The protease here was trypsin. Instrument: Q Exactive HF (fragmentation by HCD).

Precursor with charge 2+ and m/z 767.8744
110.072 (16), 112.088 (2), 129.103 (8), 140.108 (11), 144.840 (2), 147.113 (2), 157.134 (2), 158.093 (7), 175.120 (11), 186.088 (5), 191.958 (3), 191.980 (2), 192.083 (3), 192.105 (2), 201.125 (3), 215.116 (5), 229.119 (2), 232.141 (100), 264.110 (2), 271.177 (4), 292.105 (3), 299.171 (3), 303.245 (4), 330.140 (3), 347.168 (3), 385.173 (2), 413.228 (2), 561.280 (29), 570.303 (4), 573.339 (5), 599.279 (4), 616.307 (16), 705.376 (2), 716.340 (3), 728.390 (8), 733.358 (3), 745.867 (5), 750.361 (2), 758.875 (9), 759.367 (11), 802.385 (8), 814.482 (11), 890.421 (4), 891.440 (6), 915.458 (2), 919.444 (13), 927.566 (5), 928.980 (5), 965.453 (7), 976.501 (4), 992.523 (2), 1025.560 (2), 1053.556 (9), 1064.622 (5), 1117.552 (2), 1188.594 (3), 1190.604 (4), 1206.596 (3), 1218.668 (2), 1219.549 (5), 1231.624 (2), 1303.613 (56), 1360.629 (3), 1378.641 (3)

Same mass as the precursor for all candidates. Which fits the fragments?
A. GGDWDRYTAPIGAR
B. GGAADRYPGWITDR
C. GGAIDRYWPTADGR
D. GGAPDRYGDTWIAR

C, which is GGAIDRYWPTADGR. Compare the matched b and y ions: 2 for A, 3 for B, 16 for C and 3 for D.

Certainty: 0.99
Fragment assignments:
ion	m/z
Imm-R-NH3	112.09
a3	158.09
y1	175.12
b3	186.09
int. ID-CO	201.13
y2-NH3	215.12
int. ID	229.12
y2	232.14
a4	271.18
b4	299.17
y3-NH3	330.14
y3	347.17
int. PTAD	385.17
y9(2+)	561.28
b6	570.30
y6-NH3	599.28
y6	616.31
b7-NH3	716.34
b7	733.36
precursor-H2O(2+)	758.88
precursor-NH3(2+)	759.37
y7	802.39
b8	919.44
y8	965.45
b10	1117.55
b11	1188.59
y10-NH3	1219.55
b12	1303.61
b13	1360.63